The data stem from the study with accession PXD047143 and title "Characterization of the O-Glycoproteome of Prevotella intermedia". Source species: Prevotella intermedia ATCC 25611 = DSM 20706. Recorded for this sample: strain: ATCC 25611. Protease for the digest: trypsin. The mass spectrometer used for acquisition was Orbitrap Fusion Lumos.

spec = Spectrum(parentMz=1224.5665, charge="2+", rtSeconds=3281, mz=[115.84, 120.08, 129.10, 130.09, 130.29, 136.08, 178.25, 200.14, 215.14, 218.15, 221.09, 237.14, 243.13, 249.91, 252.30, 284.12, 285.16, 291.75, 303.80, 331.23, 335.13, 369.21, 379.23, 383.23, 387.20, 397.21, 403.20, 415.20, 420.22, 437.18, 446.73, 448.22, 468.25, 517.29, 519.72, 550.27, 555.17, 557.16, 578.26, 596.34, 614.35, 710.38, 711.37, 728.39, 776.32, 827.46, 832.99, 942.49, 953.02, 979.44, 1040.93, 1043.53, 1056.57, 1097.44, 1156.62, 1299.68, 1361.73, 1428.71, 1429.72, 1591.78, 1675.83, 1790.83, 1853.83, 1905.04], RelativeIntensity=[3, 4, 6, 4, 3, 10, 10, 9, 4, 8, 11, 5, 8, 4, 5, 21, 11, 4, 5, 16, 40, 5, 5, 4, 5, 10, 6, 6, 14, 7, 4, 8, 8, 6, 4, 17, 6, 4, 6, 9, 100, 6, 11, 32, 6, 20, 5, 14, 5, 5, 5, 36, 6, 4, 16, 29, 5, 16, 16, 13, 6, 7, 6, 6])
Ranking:
- YGNLFDM[Oxidation]YEE[Methyl]ITDVNPGELAK - probable, 90%
Mods: oxidation on M7 and methylation on E10
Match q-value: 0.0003
From protein: succinate dehydrogenase (sdhA, A0A0S3UKA6)
Residues: 383-403
Species: Prevotella intermedia
Measured neutral mass: 2447.118 Da
Assignments: 614.35 (y6), 335.13 (b3), 1043.53 (y10), 728.39 (y7), 1299.68 (y12), 284.12 (int PGE), 827.46 (y8), 1156.62 (y11), 1429.72 (y13 isotope), 331.23 (y3), 1428.71 (y13), 420.22 (a4), 942.49 (y9), 1591.78 (y14), 221.09 (b2), 711.37 (y7-NH3), 285.16 (int GNL), 136.08 (immonium Y), 397.21 (int PGEL), 200.14 (y2-H2O), 596.34 (y6-H2O), 468.25 (int PGELA), 243.13 (int EL), 218.15 (y2), 448.22 (b4), 578.26 (b5-NH3), 129.10 (y1-H2O), 555.17 (int DM[Oxidation]YE), 710.38 (y7-H2O), 517.29 (y5), 215.14 (int IT), 120.08 (immonium F), 130.09 (y1-NH3)